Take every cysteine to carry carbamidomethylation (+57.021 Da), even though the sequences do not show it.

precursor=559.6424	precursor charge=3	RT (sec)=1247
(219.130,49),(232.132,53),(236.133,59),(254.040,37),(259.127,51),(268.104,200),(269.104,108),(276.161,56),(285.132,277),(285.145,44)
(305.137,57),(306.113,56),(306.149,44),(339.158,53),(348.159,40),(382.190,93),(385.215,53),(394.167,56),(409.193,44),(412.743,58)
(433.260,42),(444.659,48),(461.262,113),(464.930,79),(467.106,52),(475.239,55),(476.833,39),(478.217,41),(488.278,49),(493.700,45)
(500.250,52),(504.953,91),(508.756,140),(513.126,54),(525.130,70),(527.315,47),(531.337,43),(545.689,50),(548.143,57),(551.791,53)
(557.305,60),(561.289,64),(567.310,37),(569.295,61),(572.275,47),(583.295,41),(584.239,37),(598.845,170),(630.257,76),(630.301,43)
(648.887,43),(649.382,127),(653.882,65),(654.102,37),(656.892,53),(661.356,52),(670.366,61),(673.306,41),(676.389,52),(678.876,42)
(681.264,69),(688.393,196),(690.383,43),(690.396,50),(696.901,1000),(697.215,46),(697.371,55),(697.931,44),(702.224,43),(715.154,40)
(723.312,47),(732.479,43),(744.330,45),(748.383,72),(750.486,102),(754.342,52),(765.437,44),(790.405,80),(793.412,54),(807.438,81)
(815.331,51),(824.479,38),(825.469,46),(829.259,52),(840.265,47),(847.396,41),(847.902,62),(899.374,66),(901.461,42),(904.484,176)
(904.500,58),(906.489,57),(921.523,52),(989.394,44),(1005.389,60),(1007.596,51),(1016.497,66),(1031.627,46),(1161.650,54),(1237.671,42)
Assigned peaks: y12^2 (696.901), b2 (285.132), y12-NH3^2 (688.393), y10^2 (598.845), y8^2 (461.262), b3 (382.190), y7-NH3 (807.438), y7^2 (412.743), y8-NH3 (904.500), y8 (921.523), int(PPRPLE) (690.396), y9-H2O (1031.627), y13^2 (765.437), y7 (824.479)
Call: FHPVFKPPRPLEGR 90%
Mods: none
Molecular formula: C80H121N23O17
Calculated mass: 1675.9311 Da
Precursor mass error: -15.3 ppm
Bond coverage: 6 of 13

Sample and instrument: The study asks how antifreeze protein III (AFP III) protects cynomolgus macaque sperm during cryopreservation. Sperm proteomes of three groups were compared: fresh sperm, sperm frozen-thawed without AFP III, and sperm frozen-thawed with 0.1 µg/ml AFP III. Conditions of this sample: organism: Macaca fascicularis; material: sperm. Proteins were proteolysed with trypsin. The instrument used was timsTOF Pro.